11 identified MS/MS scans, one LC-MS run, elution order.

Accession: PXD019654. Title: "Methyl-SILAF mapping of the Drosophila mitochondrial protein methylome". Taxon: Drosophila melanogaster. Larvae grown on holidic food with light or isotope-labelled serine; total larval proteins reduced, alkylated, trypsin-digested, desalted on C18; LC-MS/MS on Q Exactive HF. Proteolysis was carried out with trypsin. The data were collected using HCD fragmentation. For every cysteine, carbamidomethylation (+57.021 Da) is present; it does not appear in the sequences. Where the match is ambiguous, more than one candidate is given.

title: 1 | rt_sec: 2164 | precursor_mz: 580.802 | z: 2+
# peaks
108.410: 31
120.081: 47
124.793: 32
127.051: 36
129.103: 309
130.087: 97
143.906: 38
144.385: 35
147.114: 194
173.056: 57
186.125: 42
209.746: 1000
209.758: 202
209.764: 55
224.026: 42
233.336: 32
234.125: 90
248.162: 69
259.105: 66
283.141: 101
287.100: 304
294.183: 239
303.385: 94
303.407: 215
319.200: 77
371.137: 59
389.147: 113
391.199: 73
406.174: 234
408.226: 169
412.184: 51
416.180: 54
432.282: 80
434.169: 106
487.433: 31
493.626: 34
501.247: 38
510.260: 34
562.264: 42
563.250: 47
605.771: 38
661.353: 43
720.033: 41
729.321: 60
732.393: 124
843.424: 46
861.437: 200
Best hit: NGKEANDIATK
Match confidence: 0.99
Alternative assignments: -
Monoisotopic mass: 1159.5833 Da
Backbone bonds with an ion: 7 of 10
Neutral mass: 1159.589 Da
Peak annotations: 129.10: y_1-H2O+; 130.09: y_1-NH3+; 147.11: y_1+; 248.16: y_2+; 283.14: b_3-NH3+; 319.20: y_3+; 412.18: b_4-NH3+; 432.28: y_4+; 661.35: y_6+; 729.32: b_7+; 732.39: y_7+; 843.42: y_8-H2O+; 861.44: y_8+

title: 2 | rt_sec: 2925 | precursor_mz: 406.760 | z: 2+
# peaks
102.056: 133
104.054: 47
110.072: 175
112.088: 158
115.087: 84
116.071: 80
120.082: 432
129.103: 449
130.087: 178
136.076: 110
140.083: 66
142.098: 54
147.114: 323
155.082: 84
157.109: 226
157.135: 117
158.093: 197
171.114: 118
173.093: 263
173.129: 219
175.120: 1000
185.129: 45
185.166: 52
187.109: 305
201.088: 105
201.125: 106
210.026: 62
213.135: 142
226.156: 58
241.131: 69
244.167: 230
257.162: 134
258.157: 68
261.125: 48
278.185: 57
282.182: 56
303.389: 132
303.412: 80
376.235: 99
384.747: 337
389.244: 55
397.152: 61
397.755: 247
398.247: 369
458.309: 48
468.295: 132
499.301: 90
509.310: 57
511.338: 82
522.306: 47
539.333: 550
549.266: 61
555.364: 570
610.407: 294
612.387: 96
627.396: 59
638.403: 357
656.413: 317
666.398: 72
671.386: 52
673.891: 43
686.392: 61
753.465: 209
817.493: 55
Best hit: RTPLAVR
Match confidence: 0.99
Alternative assignments: -
Monoisotopic mass: 811.5028 Da
Backbone bonds with an ion: 6 of 6
Neutral mass: 811.505 Da
Peak annotations: 112.09: imm. R-NH3; 157.11: y_1-H2O+; 158.09: y_1-NH3+; 175.12: y_1+; 241.13: b_2-NH3+; 257.16: y_2-NH3+; 258.16: b_2+; 278.19: y_5++; 282.18: internal-PLA; 397.76: prec-H2O++; 398.25: prec-NH3++; 458.31: y_4+; 468.30: b_4+; 511.34: a_5+; 522.31: b_5-NH3+; 539.33: b_5+; 555.36: y_5+; 610.41: a_6+; 638.40: b_6+; 656.41: y_6+

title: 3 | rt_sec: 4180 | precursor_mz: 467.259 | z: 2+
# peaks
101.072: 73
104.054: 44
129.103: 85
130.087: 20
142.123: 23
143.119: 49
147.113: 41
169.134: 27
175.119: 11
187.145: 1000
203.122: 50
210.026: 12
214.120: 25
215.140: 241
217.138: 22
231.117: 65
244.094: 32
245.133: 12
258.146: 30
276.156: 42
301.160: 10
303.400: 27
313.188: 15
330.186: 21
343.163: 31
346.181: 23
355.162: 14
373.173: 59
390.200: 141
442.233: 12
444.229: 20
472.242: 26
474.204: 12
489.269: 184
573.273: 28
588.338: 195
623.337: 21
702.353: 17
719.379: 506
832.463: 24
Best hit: TLMVVNEK
Match confidence: 0.99
Alternative assignments: -
Monoisotopic mass: 932.5001 Da
Backbone bonds with an ion: 7 of 7
Neutral mass: 932.503 Da
Peak annotations: 104.05: imm. M; 129.10: y_1-H2O+; 130.09: y_1-NH3+; 147.11: y_1+; 187.15: a_2+; 203.12: internal-MV-CO; 214.12: internal-VN; 215.14: b_2+; 217.14: internal-LM-CO; 231.12: internal-MV; 244.09: internal-NE; 245.13: internal-LM; 258.15: y_2-H2O+; 276.16: y_2+; 313.19: internal-VVN; 330.19: internal-MVV; 343.16: internal-VNE; 346.18: b_3+; 373.17: y_3-NH3+; 390.20: y_3+; 442.23: internal-VVNE; 444.23: internal-MVVN; 472.24: y_4-NH3+; 489.27: y_4+; 588.34: y_5+; 702.35: y_6-NH3+; 719.38: y_6+; 832.46: y_7+

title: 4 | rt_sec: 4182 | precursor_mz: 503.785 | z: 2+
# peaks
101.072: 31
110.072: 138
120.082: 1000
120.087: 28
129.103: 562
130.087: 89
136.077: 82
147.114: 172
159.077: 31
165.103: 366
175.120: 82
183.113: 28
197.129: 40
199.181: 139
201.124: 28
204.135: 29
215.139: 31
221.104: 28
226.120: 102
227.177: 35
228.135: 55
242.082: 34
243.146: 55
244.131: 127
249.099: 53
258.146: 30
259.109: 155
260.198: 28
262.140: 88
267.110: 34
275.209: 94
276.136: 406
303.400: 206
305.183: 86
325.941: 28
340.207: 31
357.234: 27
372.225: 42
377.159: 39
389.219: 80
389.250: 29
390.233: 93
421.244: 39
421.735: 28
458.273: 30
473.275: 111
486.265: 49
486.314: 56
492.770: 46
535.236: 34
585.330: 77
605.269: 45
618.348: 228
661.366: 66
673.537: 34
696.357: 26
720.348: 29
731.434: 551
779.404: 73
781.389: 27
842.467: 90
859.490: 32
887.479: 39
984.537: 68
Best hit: FQLIDKDK
Match confidence: 0.99
Alternative assignments: -
Monoisotopic mass: 1005.5495 Da
Backbone bonds with an ion: 6 of 7
Neutral mass: 1005.555 Da
Peak annotations: 101.07: imm. Q; 120.08: imm. F; 129.10: y_1-H2O+; 130.09: y_1-NH3+; 147.11: y_1+; 199.18: internal-LI-CO; 227.18: internal-LI; 244.13: y_2-H2O+; 259.11: b_2-NH3+; 262.14: y_2+; 276.14: b_2+; 372.23: y_3-H2O+; 389.22: b_3+; 390.23: y_3+; 421.24: y_7-H2O++; 421.74: y_7-NH3++; 618.35: y_5+; 731.43: y_6+; 842.47: y_7-NH3+; 859.49: y_7+

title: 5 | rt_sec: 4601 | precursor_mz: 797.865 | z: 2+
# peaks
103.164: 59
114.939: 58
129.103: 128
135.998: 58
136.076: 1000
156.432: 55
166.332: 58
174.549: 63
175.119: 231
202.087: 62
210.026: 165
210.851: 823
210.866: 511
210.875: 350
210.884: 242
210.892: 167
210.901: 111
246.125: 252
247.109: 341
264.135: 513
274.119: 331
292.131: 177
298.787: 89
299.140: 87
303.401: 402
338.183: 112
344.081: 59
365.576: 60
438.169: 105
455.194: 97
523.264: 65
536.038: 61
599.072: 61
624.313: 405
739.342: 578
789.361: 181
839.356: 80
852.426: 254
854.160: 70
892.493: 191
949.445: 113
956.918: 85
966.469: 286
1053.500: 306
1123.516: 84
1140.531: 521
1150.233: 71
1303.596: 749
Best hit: QYYSSNIDTNAYR
Match confidence: 0.99
Alternative assignments: -
Monoisotopic mass: 1593.7059 Da
Backbone bonds with an ion: 10 of 12
Neutral mass: 1593.715 Da
Peak annotations: 136.08: imm. Y; 175.12: y_1+; 264.14: a_2+; 274.12: b_2-H2O+; 292.13: b_2+; 338.18: y_2+; 438.17: b_3-NH3+; 455.19: b_3+; 523.26: y_4+; 624.31: y_5+; 739.34: y_6+; 839.36: b_7-NH3+; 852.43: y_7+; 949.45: y_8-NH3+; 966.47: y_8+; 1053.50: y_9+; 1140.53: y_10+; 1303.60: y_11+

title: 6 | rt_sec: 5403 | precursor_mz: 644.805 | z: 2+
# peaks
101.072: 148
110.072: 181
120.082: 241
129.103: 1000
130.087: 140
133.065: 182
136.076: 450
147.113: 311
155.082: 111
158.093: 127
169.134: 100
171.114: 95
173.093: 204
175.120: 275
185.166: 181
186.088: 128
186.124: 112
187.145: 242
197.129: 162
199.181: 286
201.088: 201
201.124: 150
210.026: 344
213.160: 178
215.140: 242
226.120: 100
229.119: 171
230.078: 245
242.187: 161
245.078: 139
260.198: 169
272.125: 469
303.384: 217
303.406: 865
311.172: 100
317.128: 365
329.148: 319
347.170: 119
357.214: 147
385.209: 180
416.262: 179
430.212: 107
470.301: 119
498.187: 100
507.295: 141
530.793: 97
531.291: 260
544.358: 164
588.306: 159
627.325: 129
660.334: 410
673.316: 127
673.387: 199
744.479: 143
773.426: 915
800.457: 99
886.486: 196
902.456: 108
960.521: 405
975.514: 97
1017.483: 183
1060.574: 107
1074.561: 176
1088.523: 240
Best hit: EAADELEALRGD
Match confidence: 0.99
Alternative assignments: -
Monoisotopic mass: 1287.5943 Da
Backbone bonds with an ion: 7 of 11
Neutral mass: 1287.595 Da
Peak annotations: 173.09: a_2+; 201.09: b_2+; 272.13: b_3+; 347.17: y_3+; 498.19: b_5-H2O+; 531.29: y_5+; 660.33: y_6+; 773.43: y_7+; 902.46: y_8+; 1017.48: y_9+; 1088.52: y_10+

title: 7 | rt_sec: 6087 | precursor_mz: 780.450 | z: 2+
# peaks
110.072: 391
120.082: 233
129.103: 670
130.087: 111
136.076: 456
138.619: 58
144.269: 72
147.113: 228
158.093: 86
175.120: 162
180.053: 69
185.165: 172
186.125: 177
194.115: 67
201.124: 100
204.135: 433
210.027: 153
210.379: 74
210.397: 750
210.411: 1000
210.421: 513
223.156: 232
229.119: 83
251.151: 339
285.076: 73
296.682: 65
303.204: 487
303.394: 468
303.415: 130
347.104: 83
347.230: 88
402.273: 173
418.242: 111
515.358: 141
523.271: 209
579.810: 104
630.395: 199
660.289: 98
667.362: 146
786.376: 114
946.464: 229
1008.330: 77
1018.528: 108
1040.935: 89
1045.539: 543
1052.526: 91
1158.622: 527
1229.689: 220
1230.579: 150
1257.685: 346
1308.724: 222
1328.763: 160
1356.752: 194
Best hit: YREEGTPLVLVVGK
Match confidence: 0.90
Alternative assignments: -
Monoisotopic mass: 1558.8719 Da
Backbone bonds with an ion: 6 of 13
Neutral mass: 1558.885 Da
Peak annotations: 129.10: y_1-H2O+; 130.09: y_1-NH3+; 136.08: imm. Y; 147.11: y_1+; 186.13: y_2-H2O+; 204.14: y_2+; 303.20: y_3+; 402.27: y_4+; 515.36: y_5+; 523.27: b_9++; 579.81: b_10++; 946.46: b_8+; 1045.54: b_9+; 1158.62: b_10+; 1229.69: a_11+; 1257.69: b_11+; 1328.76: a_12+; 1356.75: b_12+

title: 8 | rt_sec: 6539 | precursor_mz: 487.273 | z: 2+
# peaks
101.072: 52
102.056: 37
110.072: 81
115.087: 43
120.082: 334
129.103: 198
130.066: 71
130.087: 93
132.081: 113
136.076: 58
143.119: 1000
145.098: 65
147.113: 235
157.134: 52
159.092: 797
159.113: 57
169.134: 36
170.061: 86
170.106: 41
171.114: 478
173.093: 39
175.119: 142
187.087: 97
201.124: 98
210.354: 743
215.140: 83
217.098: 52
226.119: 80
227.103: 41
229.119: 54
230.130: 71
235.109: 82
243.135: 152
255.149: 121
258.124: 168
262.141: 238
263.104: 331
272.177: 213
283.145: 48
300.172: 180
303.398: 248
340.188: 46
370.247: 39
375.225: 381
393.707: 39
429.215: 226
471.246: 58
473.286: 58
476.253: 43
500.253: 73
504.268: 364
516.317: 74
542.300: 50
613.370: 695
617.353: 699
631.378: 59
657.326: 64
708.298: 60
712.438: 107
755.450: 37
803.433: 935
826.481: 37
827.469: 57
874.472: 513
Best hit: VAWLELDK
Match confidence: 0.99
Alternative assignments: -
Monoisotopic mass: 972.5280 Da
Backbone bonds with an ion: 7 of 7
Neutral mass: 972.531 Da
Peak annotations: 102.06: imm. E; 129.10: y_1-H2O+; 130.09: y_1-NH3+; 143.12: a_2+; 147.11: y_1+; 159.09: imm. W; 171.11: b_2+; 201.12: internal-LD-CO; 215.14: internal-LE-CO; 229.12: internal-LD; 230.13: internal-AW-CO; 243.14: internal-LE; 258.12: internal-AW; 262.14: y_2+; 300.17: y_5-H2O++; 375.23: y_3+; 393.71: y_6-NH3++; 429.22: internal-WLE; 471.25: internal-LELD; 500.25: internal-AWLE; 504.27: y_4+; 542.30: internal-WLEL; 617.35: y_5+; 803.43: y_6+; 874.47: y_7+
Looks chimeric with: FDVPELVR (2+), giving 175.12: y_1+; 263.10: b_2+; 516.32: y_4+; 613.37: y_5+; 712.44: y_6+; 827.47: y_7+

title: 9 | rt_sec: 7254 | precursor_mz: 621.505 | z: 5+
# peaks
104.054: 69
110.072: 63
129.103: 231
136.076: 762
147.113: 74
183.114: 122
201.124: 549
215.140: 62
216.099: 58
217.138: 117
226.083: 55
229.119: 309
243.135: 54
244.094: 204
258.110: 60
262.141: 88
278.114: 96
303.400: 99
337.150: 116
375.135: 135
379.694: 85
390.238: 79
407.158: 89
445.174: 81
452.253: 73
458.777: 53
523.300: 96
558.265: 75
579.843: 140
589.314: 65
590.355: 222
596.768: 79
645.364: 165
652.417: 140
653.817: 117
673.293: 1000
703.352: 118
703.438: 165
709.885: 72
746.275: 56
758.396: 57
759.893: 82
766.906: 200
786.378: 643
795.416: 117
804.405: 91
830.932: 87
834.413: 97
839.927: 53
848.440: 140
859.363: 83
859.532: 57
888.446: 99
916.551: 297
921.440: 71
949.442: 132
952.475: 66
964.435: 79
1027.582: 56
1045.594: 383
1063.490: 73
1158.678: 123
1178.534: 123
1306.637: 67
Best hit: IDLSYDHENLGADAALVKDVCSGAHAFSK
Match confidence: 0.99
Alternative assignments: -
Monoisotopic mass: 3102.4717 Da
Backbone bonds with an ion: 15 of 28
Neutral mass: 3102.489 Da
Peak annotations: 110.07: imm. H; 129.10: y_1-H2O+; 136.08: imm. Y; 147.11: y_1+; 201.12: a_2+; 216.10: internal-SGA; 229.12: b_2+; 244.09: internal-GAD; 258.11: internal-ADA; 375.14: internal-DVC; 452.25: y_4+; 589.31: y_5+; 653.82: y_12++; 703.35: y_13++; 759.89: y_14++; 795.42: y_15++; 804.41: y_8+; 830.93: y_16++; 888.45: y_17++; 921.44: y_26+++; 952.48: y_19++; 964.44: y_9+; 1178.53: y_11+; 1306.64: y_12+
Looks chimeric with: TREGNDLYNEMIEGGVISLKDK (4+), giving 262.14: y_2+; 390.24: y_3+; 558.27: b_5+; 590.36: y_5+; 673.29: b_6+; 703.44: y_6+; 786.38: b_7+; 859.53: y_8+; 916.55: y_9+; 949.44: b_8+; 1045.59: y_10+; 1063.49: b_9+; 1158.68: y_11+

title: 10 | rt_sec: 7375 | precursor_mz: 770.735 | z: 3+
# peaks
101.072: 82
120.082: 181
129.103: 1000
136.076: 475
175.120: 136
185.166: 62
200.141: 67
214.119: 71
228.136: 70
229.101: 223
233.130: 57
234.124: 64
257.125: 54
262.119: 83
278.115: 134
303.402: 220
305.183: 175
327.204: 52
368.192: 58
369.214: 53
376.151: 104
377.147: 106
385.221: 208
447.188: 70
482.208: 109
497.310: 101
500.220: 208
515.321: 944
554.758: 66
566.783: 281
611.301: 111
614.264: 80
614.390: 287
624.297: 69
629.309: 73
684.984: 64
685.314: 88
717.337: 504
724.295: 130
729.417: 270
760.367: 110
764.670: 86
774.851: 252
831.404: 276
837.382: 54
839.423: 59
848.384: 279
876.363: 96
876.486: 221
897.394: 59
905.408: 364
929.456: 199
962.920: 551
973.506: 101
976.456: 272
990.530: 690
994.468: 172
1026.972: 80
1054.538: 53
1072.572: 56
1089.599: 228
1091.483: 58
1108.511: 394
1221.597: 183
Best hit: KQQPYDAYNLVNFDVPIGTK
Match confidence: 0.99
Alternative assignments: -
Monoisotopic mass: 2309.1692 Da
Backbone bonds with an ion: 12 of 19
Neutral mass: 2309.183 Da
Peak annotations: 101.07: imm. Q; 120.08: imm. F; 129.10: y_1-H2O+; 136.08: imm. Y; 200.14: internal-NL-CO; 214.12: internal-VN; 228.14: internal-NL; 233.13: b_4-NH3++; 234.12: internal-NF-CO; 257.13: internal-QQ; 262.12: internal-NF; 278.12: internal-YN; 305.18: y_3+; 327.20: internal-NLV; 368.19: b_3-NH3+; 369.21: internal-PIGT; 376.15: internal-PYD; 377.15: internal-NFD; 385.22: b_3+; 447.19: internal-PYDA; 497.31: y_5-H2O+; 515.32: y_5+; 554.76: b_9++; 611.30: b_10++; 614.39: y_6+; 724.30: internal-PYDAYN; 729.42: y_7+; 760.37: b_6+; 831.40: b_7+; 876.49: y_8+; 973.51: y_9-NH3+; 976.46: b_8-H2O+; 990.53: y_9+; 994.47: b_8+; 1072.57: y_10-NH3+; 1089.60: y_10+; 1091.48: b_9-NH3+; 1108.51: b_9+; 1221.60: b_10+

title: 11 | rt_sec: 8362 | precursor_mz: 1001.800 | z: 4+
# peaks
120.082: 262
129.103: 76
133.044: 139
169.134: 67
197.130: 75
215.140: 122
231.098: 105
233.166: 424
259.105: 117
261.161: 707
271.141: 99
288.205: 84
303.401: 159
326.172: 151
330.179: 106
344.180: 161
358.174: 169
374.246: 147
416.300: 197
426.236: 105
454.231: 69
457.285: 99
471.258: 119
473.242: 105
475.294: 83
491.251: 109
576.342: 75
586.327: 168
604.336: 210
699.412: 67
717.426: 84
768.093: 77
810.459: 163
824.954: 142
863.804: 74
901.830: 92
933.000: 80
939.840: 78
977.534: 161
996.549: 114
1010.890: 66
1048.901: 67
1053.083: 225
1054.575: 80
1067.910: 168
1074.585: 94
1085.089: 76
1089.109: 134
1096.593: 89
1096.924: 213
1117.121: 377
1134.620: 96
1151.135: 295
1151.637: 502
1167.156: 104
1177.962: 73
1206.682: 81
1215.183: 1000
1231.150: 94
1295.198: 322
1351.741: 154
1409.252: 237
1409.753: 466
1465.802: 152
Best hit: LFLTELSGNVIDLCPVGALTNKPYSFVARPWEIRK
Match confidence: 0.90
Alternative assignments: -
Monoisotopic mass: 4003.1394 Da
Backbone bonds with an ion: 15 of 34
Neutral mass: 4003.171 Da
Peak annotations: 120.08: imm. F; 129.10: y_1-H2O+; 133.04: imm. C(cam); 169.13: internal-PV-CO; 197.13: internal-PV; 215.14: internal-LT; 231.10: internal-TE; 233.17: a_2+; 259.11: internal-SGN; 261.16: b_2+; 271.14: internal-GNV; 358.17: internal-SGNV; 374.25: b_3+; 416.30: y_3+; 457.29: b_4-H2O+; 475.29: b_4+; 491.25: internal-FLTE; 576.34: a_5+; 586.33: b_5-H2O+; 604.34: b_5+; 699.41: b_6-H2O+; 717.43: b_6+; 810.46: y_21+++; 824.95: y_13++; 863.80: y_22+++; 939.84: y_24+++; 977.53: y_25+++; 996.55: y_16++; 1053.08: y_17++; 1074.59: b_10+; 1096.59: y_29+++; 1096.92: y_29+++ 13C; 1117.12: y_19++; 1215.18: y_21++; 1295.20: y_22++; 1351.74: y_23++; 1409.25: y_24++; 1409.75: y_24++ 13C; 1465.80: y_25++